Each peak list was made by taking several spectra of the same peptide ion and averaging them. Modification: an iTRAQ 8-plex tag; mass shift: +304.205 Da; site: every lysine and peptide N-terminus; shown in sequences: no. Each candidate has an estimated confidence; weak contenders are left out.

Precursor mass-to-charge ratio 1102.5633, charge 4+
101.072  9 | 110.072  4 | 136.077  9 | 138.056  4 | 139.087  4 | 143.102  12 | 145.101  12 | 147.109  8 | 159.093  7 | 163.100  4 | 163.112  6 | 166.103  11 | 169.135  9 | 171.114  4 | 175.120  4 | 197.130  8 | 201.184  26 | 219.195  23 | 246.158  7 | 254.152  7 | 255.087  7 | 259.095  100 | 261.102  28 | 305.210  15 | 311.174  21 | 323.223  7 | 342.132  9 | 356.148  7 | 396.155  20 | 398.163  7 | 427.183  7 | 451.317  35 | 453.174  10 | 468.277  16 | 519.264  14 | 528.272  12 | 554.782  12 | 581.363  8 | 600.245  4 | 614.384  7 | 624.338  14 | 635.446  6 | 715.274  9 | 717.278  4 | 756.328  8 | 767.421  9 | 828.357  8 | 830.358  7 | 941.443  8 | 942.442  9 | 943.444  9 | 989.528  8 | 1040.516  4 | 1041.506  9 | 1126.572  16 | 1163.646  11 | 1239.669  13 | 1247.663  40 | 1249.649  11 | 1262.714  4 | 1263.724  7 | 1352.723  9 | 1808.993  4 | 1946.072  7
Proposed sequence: YIADSNSALLGLQPEDWLDMAEPVNIPGTSYQYK (confidence 0.90)
PTMs: only the fixed ones; Calculated mass: 4406.2242 Da; Bond coverage: 9 of 33; Source protein: 4-alpha-glucanotransferase (malQ, P15977); Residues: 624-657; Species: Escherichia coli; Stretches of unproven order: A3-D4, S5-A8, G11-I26, P27-Q32
Identified fragments:
101.072 Q immonium
136.077 Y immonium
159.093 W immonium
305.210 cleaved tag
311.174 int. PVN
342.132 int. PED
451.317 y1+
468.277 b1+
581.363 b2+
614.384 y2+
624.338 y8++
756.328 int. PEDWLD
767.421 b4+
1126.572 b8+
1239.669 b9+
1247.663 y8+
1352.723 b10+

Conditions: The sample was sourced from Escherichia coli. Spectra were acquired by HCD fragmentation.